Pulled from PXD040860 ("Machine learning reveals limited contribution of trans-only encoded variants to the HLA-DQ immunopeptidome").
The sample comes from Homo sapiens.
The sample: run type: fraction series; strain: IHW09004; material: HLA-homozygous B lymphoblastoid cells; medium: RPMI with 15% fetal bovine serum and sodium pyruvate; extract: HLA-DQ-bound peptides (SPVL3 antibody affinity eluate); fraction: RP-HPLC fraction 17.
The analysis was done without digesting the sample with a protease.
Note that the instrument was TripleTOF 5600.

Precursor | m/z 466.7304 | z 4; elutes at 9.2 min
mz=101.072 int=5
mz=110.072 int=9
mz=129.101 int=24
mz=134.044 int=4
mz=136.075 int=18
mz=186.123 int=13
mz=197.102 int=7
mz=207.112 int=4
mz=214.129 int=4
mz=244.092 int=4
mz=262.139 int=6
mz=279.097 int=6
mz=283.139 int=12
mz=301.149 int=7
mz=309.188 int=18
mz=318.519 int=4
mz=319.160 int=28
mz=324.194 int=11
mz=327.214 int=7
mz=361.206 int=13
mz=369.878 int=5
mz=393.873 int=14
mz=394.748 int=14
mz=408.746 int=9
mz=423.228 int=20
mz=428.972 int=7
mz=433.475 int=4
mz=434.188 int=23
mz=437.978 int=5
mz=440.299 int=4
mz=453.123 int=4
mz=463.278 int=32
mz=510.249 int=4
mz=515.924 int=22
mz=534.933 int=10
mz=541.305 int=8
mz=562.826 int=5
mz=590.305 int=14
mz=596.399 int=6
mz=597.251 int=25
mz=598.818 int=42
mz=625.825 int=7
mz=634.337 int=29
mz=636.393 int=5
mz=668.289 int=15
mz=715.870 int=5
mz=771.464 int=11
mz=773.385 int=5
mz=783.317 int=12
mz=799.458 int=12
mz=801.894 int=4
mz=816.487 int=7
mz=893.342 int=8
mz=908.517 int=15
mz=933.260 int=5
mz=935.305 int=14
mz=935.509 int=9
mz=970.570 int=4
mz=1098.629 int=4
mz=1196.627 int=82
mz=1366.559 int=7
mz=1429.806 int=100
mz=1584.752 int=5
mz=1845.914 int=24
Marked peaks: [(1196.627, "b10"), (598.818, "b10²⁺"), (634.337, "b11²⁺"), (319.160, "y3"), (597.251, "y5"), (434.188, "y4"), (515.924, "b13³⁺"), (423.228, "b11³⁺"), (136.075, "imm Y"), (668.289, "y6"), (590.305, "b10-NH3²⁺"), (186.123, "int GK"), (534.933, "b14³⁺"), (110.072, "imm H"), (197.102, "b2-NH3"), (301.149, "y3-H2O"), (327.214, "b3"), (625.825, "b11-NH3²⁺"), (262.139, "y2"), (596.399, "b5"), (279.097, "int YD"), (715.870, "b12²⁺"), (101.072, "imm Q"), (773.385, "b13²⁺"), (636.393, "b6-NH3"), (1584.752, "b14-H2O"), (214.129, "b2"), (244.092, "int DQ"), (801.894, "b14²⁺"), (134.044, "y1"), (440.299, "b4")]
Candidates:
1) GRLLRGHDQYAYDGKD (99%)
Modified residues: none
Intensity explained: 51%
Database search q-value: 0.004
From protein: HLA class I histocompatibility antigen, B alpha chain (HLA-B, P01889)
Location: 131-146
Organism: Homo sapiens
Precursor neutral mass: 1862.892 Da
Stretches of unproven order: G1-R2, G6-Y10